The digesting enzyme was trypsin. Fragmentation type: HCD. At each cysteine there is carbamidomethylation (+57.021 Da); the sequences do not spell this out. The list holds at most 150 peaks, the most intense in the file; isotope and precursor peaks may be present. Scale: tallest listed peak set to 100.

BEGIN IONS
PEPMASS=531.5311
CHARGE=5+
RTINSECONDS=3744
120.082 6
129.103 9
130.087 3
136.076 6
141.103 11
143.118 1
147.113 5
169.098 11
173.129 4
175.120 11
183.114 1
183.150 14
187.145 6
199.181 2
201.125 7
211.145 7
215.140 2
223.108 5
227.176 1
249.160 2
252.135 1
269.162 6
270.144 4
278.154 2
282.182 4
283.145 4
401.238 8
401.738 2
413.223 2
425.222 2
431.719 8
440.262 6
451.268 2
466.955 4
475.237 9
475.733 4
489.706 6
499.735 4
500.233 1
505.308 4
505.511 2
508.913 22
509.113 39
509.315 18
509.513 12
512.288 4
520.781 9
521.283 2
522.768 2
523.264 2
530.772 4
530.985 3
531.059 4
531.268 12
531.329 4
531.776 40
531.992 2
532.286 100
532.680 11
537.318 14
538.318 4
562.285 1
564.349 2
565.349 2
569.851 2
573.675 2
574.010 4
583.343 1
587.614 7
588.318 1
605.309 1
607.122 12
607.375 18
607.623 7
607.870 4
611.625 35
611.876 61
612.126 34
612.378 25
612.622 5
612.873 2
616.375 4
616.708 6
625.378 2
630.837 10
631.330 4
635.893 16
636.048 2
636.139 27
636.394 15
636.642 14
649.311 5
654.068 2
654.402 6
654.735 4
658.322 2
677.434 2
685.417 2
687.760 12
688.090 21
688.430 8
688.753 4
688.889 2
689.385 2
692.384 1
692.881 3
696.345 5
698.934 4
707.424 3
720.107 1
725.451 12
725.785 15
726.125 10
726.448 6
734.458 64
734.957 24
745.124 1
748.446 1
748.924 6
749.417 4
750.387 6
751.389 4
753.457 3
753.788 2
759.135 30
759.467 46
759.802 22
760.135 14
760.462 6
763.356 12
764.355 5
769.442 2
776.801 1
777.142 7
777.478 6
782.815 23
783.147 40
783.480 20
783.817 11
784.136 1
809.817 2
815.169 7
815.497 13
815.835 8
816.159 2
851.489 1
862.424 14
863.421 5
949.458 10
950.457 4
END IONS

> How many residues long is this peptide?
Residue count: 22.

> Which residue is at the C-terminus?
Residue: arginine (R).

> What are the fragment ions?
175.120 (y1 +R), 451.268 (y3 +LY), 564.349 (y4 +L), 677.434 (y5 +L), 573.675 (y13³⁺), 616.375 (y14³⁺ +K), 654.068 (y15³⁺ +L), 687.760 (y16³⁺ +T), 725.451 (y17³⁺ +L), 759.135 (y18³⁺ +T), 782.815 (y19³⁺ +A), 815.169 (y20³⁺ +P), 508.913 (y21⁵⁺ +P), 211.145 (b2 +LP), 759.467 (y6-NH3), 851.489 (y13-NH3²⁺), 183.150 (a2), 252.135 (internal PAT-H2O), 270.144 (internal PAT), 120.082 (F immonium), 136.076 (Y immonium), 509.113 (y21⁵⁺ iso1), 509.315 (y21⁵⁺ iso2), 509.513 (y21⁵⁺ iso3), 616.708 (y14³⁺ iso1), 688.090 (y16³⁺ iso1), 688.430 (y16³⁺ iso2), 725.785 (y17³⁺ iso1), 726.125 (y17³⁺ iso2), 783.147 (y19³⁺ iso1), 783.480 (y19³⁺ iso2), 783.817 (y19³⁺ iso3), 815.497 (y20³⁺ iso1), 815.835 (y20³⁺ iso2)

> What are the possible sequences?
{"LPPATLTLKQFVRRQQVLLLYR": 0.98}